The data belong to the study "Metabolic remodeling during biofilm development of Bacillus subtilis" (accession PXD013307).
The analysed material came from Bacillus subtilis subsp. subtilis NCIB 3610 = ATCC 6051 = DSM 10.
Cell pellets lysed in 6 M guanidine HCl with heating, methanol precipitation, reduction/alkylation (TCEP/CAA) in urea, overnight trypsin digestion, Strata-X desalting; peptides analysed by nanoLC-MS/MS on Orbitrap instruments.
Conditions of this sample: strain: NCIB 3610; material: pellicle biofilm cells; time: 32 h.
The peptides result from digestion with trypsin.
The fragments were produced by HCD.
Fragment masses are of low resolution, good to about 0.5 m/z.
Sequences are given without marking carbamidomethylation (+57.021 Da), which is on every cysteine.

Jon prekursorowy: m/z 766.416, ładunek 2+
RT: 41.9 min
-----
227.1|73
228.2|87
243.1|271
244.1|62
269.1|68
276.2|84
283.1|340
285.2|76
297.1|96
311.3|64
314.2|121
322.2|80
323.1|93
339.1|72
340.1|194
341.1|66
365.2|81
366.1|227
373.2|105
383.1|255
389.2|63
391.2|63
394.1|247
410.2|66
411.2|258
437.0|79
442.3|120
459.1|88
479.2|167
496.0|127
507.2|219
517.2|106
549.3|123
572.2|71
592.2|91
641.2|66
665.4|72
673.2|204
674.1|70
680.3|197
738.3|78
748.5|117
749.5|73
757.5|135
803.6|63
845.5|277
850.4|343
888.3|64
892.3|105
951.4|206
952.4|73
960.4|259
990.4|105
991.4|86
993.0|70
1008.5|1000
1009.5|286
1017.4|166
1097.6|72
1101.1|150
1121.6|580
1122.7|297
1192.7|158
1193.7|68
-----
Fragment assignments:
276.2	y2 +TR
389.2	y3 +L
517.2	y4 +Q
680.3	y5 +Y
850.4	y7 +GI
951.4	y8 +T
1008.5	y9 +G
1121.6	y10 +L
1192.7	y11 +A
283.1	b3 +PAN
340.1	b4 +G
411.2	b5 +A
322.2	b4-H2O
323.1	b4-NH3
394.1	b5-NH3
507.2	b6-NH3
383.1	a5
757.5	p-H2O^2
952.4	y8 iso1
1009.5	y9 iso1
1122.7	y10 iso1
1193.7	y11 iso1
Peptide: PANGALGTGIYQLTR - 99%
Modified residues: none
Molecular formula: C67H110N20O21
Calculated monoisotopic mass: 1530.8154 Da
Backbone bonds with an ion: 10 of 14
Residues the ladder does not order: P1-N3, G9-I10, T14-R15